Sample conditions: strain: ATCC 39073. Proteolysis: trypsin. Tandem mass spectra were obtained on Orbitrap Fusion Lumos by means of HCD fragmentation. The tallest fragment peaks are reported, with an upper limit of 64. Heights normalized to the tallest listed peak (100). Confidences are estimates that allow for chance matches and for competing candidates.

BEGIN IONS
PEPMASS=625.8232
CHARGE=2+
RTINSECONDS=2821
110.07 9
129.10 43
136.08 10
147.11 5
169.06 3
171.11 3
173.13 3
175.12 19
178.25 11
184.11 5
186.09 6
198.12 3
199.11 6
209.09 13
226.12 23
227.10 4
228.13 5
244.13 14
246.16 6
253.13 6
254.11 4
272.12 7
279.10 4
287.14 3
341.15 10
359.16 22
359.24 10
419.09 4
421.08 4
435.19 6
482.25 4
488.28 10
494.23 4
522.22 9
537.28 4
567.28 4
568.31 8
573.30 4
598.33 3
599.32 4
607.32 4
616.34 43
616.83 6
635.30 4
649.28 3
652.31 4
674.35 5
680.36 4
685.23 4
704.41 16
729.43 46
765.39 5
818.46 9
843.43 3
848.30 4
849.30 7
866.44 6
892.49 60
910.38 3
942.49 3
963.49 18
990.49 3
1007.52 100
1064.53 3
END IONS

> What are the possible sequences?
1. DKDYIQELAR: secure, 99%

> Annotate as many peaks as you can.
{"y8": 1007.52, "y7": 892.49, "y6": 729.43, "y5": 616.34, "b2-H2O": 226.12, "b3": 359.16, "y1": 175.12, "b2": 244.13, "y4": 488.28, "y3": 359.24, "b3-H2O": 341.15, "imm(Y)": 136.08, "b4": 522.22, "y9 2+": 568.31, "y2": 246.16, "a4": 494.23, "y5-NH3": 599.32, "b2-NH3": 227.10, "int DY": 279.10, "b5": 635.30, "y8-NH3": 990.49, "y5-H2O": 598.33}

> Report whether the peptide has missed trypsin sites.
Yes; the enzyme missed 1, after K2.